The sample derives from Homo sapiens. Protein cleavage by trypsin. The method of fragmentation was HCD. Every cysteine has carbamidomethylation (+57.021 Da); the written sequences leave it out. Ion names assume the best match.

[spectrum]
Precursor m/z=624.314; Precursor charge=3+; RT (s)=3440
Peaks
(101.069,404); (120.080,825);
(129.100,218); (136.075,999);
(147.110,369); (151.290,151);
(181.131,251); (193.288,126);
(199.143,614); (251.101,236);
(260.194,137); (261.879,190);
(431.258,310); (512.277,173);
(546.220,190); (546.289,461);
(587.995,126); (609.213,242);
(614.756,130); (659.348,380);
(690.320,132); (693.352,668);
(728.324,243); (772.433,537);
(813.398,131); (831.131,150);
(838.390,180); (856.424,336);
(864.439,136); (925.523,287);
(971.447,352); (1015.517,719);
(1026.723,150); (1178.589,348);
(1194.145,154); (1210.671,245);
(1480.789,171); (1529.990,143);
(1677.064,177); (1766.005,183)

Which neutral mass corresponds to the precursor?
(m/z − 1.00728) × 3 = 1869.920 Da.

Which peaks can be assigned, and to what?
[(147.11, "y1 +K"), (260.19, "y2 +L"), (431.26, "y4 +GN"), (546.29, "y5 +D"), (693.35, "y6 +F"), (856.42, "y7 +Y"), (971.45, "y8 +D"), (512.28, "b4"), (659.35, "b5 +F"), (772.43, "b6 +L"), (1015.52, "b8 +QD"), (1178.59, "b9 +Y"), (129.10, "y1-H2O"), (199.14, "a2"), (101.07, "Q immonium"), (120.08, "F immonium"), (136.08, "Y immonium")]

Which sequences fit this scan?
[+42.0106]-ALERFLQDYFDGNLK
Probability correct: 99%

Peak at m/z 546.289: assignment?
The annotation at m/z 546.289 is y5, which stands for the last 5 residues (DGNLK), charge 1+.